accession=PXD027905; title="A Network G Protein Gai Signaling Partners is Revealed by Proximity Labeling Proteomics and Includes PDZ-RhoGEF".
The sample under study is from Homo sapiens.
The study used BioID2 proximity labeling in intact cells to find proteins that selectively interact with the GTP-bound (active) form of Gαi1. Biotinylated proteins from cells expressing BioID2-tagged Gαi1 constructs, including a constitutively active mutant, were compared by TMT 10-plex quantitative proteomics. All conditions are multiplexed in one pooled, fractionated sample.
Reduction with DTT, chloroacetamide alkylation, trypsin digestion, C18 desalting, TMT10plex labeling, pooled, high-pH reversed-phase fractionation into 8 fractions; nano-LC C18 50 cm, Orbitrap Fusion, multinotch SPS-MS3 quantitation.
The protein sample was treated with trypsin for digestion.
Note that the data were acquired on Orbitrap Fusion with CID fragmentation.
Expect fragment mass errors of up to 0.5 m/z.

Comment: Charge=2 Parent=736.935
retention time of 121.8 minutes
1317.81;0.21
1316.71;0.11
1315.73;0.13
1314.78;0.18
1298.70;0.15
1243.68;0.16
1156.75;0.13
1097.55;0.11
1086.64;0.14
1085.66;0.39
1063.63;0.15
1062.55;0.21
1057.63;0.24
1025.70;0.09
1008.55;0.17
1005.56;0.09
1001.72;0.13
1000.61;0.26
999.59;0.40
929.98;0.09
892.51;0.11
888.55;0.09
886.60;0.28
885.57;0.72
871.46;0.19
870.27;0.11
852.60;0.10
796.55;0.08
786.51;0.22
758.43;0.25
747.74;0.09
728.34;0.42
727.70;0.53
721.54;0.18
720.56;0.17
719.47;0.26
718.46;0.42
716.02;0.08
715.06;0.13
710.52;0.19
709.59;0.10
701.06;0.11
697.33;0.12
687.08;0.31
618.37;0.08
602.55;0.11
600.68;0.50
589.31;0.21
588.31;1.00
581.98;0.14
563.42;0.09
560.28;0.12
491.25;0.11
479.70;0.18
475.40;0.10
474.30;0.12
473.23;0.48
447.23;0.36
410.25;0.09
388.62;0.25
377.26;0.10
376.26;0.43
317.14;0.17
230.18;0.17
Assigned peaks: b1 = 317.14, b3 = 473.23, b3 M+1 = 474.30, a4 = 560.28, b4 = 588.31, b4 M+1 = 589.31, precursor-H2O^2+ = 727.70, b6 = 758.43, y7 = 786.51, b7 = 871.46, y8 = 885.57, y8 M+1 = 886.60, y9 = 1000.61, y9 M+1 = 1001.72, y10 = 1057.63, y11 = 1156.75, b11 = 1298.70
Possible peptides:
1. [TMT6plex]-SVGDVALSQIVR (98%)
Mods: a TMT 6/10/11-plex tag on the N-terminus; Molecular formula: C61[13C]4H114N17[15N]O20; Intensity explained: 38%; Cleavages seen: 8 of 11; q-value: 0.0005; Protein: Activating signal cointegrator 1 complex subunit 3 (ASCC3, Q8N3C0); Protein positions: 595-606